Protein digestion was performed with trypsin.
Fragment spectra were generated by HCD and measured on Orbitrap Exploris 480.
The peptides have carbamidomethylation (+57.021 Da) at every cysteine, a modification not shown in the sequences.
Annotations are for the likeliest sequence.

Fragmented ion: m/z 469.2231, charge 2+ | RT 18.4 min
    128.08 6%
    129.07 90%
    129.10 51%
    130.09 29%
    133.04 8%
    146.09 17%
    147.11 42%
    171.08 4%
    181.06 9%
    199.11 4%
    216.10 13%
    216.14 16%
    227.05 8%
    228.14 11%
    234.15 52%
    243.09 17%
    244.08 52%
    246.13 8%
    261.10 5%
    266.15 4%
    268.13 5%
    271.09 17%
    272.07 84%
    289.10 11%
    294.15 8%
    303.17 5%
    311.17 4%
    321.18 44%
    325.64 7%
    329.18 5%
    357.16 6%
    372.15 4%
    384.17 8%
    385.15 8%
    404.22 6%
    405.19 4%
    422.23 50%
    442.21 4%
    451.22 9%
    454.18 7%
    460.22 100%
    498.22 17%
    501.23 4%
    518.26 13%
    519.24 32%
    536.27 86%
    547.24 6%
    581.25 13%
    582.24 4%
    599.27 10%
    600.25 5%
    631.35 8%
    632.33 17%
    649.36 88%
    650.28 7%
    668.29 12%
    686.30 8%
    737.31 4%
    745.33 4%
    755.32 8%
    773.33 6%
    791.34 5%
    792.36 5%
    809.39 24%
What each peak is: 129.10 (y1-H2O) | 130.09 (y1-NH3) | 133.04 (imm(C(cam))) | 147.11 (y1) | 216.10 (internal NT) | 216.14 (y2-H2O) | 228.14 (internal LN) | 234.15 (y2) | 261.10 (a2) | 271.09 (b2-H2O) | 272.07 (b2-NH3) | 289.10 (b2) | 303.17 (y3-H2O) | 311.17 (internal LNT-H2O) | 321.18 (y3) | 329.18 (internal LNT) | 384.17 (b3-H2O) | 385.15 (b3-NH3) | 404.22 (y4-H2O) | 405.19 (y7(2+)) | 422.23 (y4) | 460.22 (parent-H2O(2+)) | 498.22 (b4-H2O) | 518.26 (y5-H2O) | 519.24 (y5-NH3) | 536.27 (y5) | 599.27 (b5-H2O) | 600.25 (b5-NH3) | 631.35 (y6-H2O) | 632.33 (y6-NH3) | 649.36 (y6) | 686.30 (b6-H2O) | 773.33 (b7-H2O) | 791.34 (b7) | 792.36 (y7-NH3) | 809.39 (y7)
Peptide: QCLNTSSK
Chance of being right: 99%
Competing matches: nothing close
Elemental formula: C36H64N12O15S | Monoisotopic mass: 936.4335 Da | Error: -2.0 ppm | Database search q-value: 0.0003